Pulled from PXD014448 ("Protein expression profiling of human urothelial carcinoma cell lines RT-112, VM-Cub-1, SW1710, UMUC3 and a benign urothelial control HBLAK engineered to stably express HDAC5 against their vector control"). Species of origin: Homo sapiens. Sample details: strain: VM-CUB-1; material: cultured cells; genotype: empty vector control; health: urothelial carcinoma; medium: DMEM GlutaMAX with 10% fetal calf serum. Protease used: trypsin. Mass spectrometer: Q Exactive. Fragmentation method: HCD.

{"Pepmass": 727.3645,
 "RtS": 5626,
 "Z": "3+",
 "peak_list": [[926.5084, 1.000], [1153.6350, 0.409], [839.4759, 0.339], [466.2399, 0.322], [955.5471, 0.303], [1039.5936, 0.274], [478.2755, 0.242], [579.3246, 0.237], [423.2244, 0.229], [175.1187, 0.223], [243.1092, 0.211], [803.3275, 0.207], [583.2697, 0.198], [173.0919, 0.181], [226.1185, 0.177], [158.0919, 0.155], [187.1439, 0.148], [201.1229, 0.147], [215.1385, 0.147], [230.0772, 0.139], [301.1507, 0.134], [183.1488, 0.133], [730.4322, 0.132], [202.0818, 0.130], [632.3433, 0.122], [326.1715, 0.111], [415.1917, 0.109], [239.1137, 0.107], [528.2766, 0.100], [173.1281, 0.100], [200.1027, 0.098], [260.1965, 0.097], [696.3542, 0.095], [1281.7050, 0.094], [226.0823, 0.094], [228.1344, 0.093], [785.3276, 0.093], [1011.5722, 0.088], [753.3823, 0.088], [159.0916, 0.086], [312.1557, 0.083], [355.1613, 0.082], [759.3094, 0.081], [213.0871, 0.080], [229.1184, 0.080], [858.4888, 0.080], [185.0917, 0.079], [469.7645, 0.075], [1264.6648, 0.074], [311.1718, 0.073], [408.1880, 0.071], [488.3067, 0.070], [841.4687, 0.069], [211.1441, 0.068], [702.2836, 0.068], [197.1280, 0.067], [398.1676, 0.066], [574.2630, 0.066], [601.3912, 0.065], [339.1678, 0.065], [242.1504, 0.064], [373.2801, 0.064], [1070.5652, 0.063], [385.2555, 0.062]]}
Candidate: [Carbamidomethyl]-GDSFTHTPPLDPQELDILK (confidence 70%); none of these (confidence 30%)
Assignments: 260.1965 y2 +LK; 373.2801 y3 +I; 187.1439 y3(2+); 488.3067 y4 +D; 601.3912 y5 +L; 730.4322 y6 +E; 858.4888 y7 +Q; 955.5471 y8 +P; 478.2755 y8(2+); 1070.5652 y9 +D; 230.0772 b2 +[Carbamidomethyl]-GD; 702.2836 b6; 803.3275 b7 +T; 841.4687 y7-NH3; 469.7645 y8-NH3(2+); 632.3433 y11-NH3(2+); 202.0818 a2; 326.1715 PLD internal; 355.1613 PQE internal; 423.2244 PPLD internal; 583.2697 PQELD internal; 696.3542 PQELDI internal